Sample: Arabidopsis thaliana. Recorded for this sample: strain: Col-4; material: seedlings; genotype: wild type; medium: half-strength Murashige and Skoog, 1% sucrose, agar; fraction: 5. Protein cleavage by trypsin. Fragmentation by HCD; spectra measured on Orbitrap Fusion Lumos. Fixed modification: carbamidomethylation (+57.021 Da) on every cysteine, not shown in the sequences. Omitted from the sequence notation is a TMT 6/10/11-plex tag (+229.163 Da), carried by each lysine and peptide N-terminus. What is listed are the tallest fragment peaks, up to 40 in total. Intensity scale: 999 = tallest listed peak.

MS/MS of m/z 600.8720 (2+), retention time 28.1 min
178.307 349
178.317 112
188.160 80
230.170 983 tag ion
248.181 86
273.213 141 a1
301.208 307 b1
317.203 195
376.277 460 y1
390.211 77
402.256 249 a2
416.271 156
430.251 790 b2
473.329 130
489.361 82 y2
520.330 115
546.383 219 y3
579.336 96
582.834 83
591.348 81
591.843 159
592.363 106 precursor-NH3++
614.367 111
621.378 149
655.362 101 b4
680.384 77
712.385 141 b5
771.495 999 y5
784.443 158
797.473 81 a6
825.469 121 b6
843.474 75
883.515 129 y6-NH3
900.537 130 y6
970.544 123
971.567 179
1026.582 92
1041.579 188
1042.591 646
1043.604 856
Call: AEPQGIK
Probability correct: 99%
Chemical formula: C48[13C]8H95N11[15N]2O15; Share of listed intensity explained: 54%; Bonds covered: 5 of 6; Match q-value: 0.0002; Order not shown by the fragments: P3-Q4